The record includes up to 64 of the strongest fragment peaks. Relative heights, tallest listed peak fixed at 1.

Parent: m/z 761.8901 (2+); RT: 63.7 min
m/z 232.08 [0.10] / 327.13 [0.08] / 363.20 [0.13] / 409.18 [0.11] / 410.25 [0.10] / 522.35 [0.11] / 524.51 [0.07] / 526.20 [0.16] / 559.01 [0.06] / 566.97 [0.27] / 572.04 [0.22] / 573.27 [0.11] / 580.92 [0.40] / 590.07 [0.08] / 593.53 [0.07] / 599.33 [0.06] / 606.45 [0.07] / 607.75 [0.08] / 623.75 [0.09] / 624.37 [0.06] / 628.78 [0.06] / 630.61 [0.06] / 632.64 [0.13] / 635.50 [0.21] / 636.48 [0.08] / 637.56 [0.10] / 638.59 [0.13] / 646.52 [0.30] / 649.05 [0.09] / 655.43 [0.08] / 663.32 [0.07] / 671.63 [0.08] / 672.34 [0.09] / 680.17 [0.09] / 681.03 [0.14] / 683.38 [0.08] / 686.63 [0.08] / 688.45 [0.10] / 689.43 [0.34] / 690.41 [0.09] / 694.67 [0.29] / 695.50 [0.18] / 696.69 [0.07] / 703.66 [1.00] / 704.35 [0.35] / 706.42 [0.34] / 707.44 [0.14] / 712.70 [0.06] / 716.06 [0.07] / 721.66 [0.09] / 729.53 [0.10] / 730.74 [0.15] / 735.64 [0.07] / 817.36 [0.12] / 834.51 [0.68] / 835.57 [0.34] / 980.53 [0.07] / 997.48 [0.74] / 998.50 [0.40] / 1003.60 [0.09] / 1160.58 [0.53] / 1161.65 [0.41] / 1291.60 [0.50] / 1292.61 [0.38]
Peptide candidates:
1. LTLHGLAQYYMNV [almost certain]
Modified residues: none
Calculated monoisotopic mass: 1521.7650 Da
Share of listed intensity explained: 54%
Backbone bonds with an ion: 7 of 12
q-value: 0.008
Neutral mass: 1521.766 Da
Ion assignments: 232.08 y2, 363.20 y3, 522.35 b5, 526.20 y4, 580.92 b10 2+, 635.50 b6, 636.48 b6 13C, 672.34 y5-NH3, 688.45 b7-H2O, 689.43 y5, 690.41 y5 13C, 706.42 b7, 707.44 b7 13C, 817.36 y6, 834.51 b8, 835.57 b8 13C, 980.53 b9-NH3, 997.48 b9, 998.50 b9 13C, 1160.58 b10, 1161.65 b10 13C, 1291.60 b11, 1292.61 b11 13C

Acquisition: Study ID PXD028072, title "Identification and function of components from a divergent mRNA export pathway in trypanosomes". The analysed material came from Trypanosoma cruzi Dm28c. Sample conditions: strain: Dm28c; treatment: pull-down bait TcSub2. Proteins were cut into peptides with trypsin. MS instrument: LTQ Orbitrap XL ETD. Fragment masses are of low resolution, good to about 0.5 m/z.